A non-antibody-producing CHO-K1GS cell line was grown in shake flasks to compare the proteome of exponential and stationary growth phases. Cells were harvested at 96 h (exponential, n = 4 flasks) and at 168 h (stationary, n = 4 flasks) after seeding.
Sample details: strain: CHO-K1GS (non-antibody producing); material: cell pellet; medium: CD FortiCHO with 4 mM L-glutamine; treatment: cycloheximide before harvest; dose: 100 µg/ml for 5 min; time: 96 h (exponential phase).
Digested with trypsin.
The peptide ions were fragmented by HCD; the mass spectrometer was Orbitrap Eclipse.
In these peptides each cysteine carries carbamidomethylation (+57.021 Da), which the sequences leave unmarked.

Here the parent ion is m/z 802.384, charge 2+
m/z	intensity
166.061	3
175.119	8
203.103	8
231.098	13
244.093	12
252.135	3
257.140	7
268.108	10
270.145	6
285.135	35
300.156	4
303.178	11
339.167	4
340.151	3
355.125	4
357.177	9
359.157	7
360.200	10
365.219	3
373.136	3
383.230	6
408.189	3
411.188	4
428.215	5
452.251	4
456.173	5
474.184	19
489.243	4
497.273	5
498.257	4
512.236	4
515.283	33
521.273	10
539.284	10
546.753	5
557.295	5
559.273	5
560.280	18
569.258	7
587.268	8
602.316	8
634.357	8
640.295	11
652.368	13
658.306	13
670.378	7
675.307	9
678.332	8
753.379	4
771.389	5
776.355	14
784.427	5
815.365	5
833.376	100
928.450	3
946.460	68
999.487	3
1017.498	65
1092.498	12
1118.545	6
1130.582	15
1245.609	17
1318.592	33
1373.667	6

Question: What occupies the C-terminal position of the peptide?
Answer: Arginine, written R.

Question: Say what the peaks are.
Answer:
ion	m/z
y1	175.119
a2	203.103
b2	231.098
internal QD	244.093
internal DLA	300.156
y2	303.178
internal EQD-H2O	355.125
internal QDL	357.177
b3	359.157
y3	360.200
internal EQD	373.136
y8-H2O^2	408.189
internal QDLA	428.215
b4-H2O	456.173
b4	474.184
y4	489.243
a5	559.273
y5	560.280
b5-H2O	569.258
b5	587.268
b6-H2O	640.295
b6	658.306
y6	675.307
y13-H2O^2	678.332
b7-H2O	753.379
b7	771.389
y7	776.355
y8-H2O	815.365
y8	833.376
y9-H2O	928.450
y9	946.460
y10-H2O	999.487
y10	1017.498
y11	1130.582
y12	1245.609
y13	1373.667

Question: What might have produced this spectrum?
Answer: TEQDLALGTDAEGQR, high, 99%

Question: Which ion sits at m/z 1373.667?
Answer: The peak at m/z 1373.667 is assigned to y13, which represents the last 13 residues (QDLALGTDAEGQR), charge 1+.

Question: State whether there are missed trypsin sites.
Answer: No missed cleavages.

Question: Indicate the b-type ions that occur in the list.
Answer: b2, b3, b4, b5, b6 and b7.

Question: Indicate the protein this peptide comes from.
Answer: Syntaxin-binding protein 3 (Stxbp3, G3IK27), residues 368 to 382; number of other genes with the same peptide: 1.